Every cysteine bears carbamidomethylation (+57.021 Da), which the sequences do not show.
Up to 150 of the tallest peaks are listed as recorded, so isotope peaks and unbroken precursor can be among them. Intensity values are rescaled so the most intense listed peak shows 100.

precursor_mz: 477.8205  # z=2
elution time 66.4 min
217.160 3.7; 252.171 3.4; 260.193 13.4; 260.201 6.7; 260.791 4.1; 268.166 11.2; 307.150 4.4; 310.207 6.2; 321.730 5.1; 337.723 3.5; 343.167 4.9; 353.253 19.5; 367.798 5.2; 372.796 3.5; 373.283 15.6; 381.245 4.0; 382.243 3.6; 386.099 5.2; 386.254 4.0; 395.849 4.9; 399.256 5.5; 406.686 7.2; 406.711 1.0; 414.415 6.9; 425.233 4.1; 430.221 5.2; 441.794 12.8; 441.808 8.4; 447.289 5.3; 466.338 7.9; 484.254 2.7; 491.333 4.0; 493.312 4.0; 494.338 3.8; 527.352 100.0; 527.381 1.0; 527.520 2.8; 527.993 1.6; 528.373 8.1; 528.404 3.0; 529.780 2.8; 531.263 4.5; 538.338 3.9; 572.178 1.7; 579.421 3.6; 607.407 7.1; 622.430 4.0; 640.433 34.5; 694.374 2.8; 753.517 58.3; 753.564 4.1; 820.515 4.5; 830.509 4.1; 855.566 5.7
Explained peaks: 260.193 -> y2 | 373.283 -> y3 | 527.352 -> y5 | 640.433 -> y6 | 855.566 -> y8 | 268.166 -> internal IPG | 381.245 -> internal IPGL
Assignment: VKSIPGLLK
Match confidence: very likely, 95%
Could also be: none close
Chemical formula: C45H83N11O11
Theoretical neutral mass: 953.6274 Da
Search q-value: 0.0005
Stretches of unproven order: K2-S3, P5-G6, L8-K9

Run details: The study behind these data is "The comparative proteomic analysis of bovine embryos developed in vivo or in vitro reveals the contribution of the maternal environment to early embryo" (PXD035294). In terms of species, the sample is from Bos taurus. Sample conditions: material: pool of 4 embryos; time: 8-12 cell stage. Digestion of the proteins employed trypsin. Spectra from timsTOF.